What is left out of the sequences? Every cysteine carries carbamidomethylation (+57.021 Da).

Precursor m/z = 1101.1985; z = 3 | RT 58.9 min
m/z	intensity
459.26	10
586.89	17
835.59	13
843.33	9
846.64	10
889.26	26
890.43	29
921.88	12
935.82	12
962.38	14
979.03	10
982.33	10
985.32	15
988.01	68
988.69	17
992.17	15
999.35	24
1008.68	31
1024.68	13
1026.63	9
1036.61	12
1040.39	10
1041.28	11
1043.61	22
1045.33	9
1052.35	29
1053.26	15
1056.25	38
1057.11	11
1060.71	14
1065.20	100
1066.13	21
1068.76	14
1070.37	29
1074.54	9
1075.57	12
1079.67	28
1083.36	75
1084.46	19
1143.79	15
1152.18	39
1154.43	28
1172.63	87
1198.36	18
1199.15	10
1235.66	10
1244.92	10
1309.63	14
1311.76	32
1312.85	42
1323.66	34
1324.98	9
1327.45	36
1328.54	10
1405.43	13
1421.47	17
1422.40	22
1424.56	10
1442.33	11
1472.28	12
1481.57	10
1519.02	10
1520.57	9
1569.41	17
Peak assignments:
962.38 → y10
1075.57 → y11 +L
1172.63 → y12 +P
586.89 → y12++
846.64 → y16++
988.01 → y18++ +PW
1152.18 → y21++ +AQE
1323.66 → y25++
1405.43 → y26++ +Y
999.35 → b9
1070.37 → b10 +A
1198.36 → b11 +Q
1327.45 → b12 +E
1424.56 → b13 +P
1008.68 → b17++
1065.20 → b18++ +L
979.03 → y18-H2O++
1043.61 → y19-H2O++
1235.66 → y23-H2O++
982.33 → b9-NH3
1056.25 → b18-H2O++
1052.35 → b10-H2O or y19++
1328.54 → b12 isotope
What it could be:
#1 LDTYYSANAAQEPWCM[+15.9949]VLPLGTTDVAATVK: fairly high, 90%
Precursor mass error: +1.6 ppm; Bond coverage: 12 of 29; Precursor neutral mass: 3300.574 Da; Order not fixed by the main ion series: L1-Y4, S6-A9, C15-V17, G21-K30

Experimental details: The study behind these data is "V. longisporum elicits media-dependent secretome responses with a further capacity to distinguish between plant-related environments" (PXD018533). Species of origin: Verticillium longisporum. Recorded for this sample: strain: Vl43; material: culture supernatant (exoproteome); medium: simulated xylem medium; time: 4 days in test medium after 4 days pre-culture. Enzymatic digestion was performed using trypsin. Spectra were acquired by CID fragmentation; the instrument was LTQ Orbitrap Velos. MS2 resolution: low (0.5 m/z tolerance).